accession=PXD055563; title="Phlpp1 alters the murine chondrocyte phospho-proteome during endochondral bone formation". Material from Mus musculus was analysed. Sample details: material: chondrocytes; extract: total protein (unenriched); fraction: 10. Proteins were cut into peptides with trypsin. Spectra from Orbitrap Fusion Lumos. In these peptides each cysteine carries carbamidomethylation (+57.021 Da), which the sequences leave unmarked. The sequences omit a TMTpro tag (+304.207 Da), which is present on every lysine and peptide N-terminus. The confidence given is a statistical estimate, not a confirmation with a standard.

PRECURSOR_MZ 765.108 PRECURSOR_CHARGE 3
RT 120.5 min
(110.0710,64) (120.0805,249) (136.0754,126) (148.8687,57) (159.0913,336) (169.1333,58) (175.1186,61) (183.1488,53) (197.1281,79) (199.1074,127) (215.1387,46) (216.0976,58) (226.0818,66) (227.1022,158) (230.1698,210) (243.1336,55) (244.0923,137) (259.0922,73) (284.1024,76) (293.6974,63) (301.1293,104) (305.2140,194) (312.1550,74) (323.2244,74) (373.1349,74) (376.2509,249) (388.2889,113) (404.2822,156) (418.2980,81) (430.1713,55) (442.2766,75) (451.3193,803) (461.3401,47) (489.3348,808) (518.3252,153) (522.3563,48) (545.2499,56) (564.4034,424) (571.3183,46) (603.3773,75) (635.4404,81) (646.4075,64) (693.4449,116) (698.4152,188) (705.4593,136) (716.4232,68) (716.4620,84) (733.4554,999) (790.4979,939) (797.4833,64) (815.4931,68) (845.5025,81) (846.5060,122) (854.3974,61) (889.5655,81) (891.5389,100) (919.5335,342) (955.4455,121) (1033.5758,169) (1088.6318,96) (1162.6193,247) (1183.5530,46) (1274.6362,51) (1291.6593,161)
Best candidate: ALPFWNEEIVPQ[+0.9840]IK [99%]
Monoisotopic mass: 2292.3015 Da
From protein: Phosphoglycerate mutase 1 (Pgam1, Q9DBJ1)
Location: 163-176
Fragment ions:
imm(F) 120.0805
imm(W) 159.0913
int. VP-28 169.1333
int. VP 197.1281
int. PQ[+0.9840]-28 199.1074
int. EI-28 215.1387
int. NE-28 216.0976
int. NE-18 226.0818
int. PQ[+0.9840] 227.1022
int. EI 243.1336
int. NE 244.0923
int. EE 259.0922
int. WN 301.1293
whole tag 305.2140
int. NEE 373.1349
b1 376.2509
int. WNE 430.1713
y1 451.3193
a2 461.3401
b2 489.3348
int. PFWN 545.2499
y2 564.4034
y3 693.4449
a4 705.4593
b4 733.4554
y4 790.4979
y5 889.5655
a5 891.5389
b5 919.5335
b6 1033.5758
b7 1162.6193
b8-17 1274.6362
b8 1291.6593